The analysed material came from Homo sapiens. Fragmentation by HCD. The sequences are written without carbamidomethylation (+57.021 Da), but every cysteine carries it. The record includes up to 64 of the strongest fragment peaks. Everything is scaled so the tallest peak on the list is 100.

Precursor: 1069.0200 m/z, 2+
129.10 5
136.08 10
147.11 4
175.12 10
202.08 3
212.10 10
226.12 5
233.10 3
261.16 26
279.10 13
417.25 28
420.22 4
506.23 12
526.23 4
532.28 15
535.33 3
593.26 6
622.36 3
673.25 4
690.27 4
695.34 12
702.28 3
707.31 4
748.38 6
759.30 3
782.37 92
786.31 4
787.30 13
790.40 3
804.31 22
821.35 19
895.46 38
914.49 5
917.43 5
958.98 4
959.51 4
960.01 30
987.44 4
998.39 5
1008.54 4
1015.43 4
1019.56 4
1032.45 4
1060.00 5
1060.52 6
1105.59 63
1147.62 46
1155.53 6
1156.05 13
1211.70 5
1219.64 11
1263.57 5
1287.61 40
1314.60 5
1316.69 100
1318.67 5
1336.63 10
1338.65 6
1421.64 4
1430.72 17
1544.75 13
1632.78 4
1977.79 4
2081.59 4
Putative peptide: YDLNSNNPNPIISYDGVNK
Confidence in the match: confident
Formula: C93H141N25O33; Calculated mass: 2136.0124 Da; Precursor error: +6.1 ppm; Intensity explained: 65%; Taxon: Homo sapiens; Measured neutral mass: 2136.025 Da
Peak annotations: 129.10 (y_1-H2O), 136.08 (immonium Y), 147.11 (y_1), 202.08 (internal NS), 212.10 (internal NP), 261.16 (y_2), 279.10 (b_2), 417.25 (y_4), 506.23 (b_4), 532.28 (y_5), 593.26 (b_5), 622.36 (internal PNPIIS), 690.27 (b_6-NH3), 695.34 (y_6), 707.31 (b_6), 782.37 (y_7), 804.31 (b_7-NH3), 821.35 (b_7), 895.46 (y_8), 1008.54 (y_9), 1015.43 (b_9-NH3), 1032.45 (b_9), 1060.00 (p-H2O++), 1105.59 (y_10), 1219.64 (y_11), 1316.69 (y_12), 1338.65 (b_12-NH3), 1430.72 (y_13)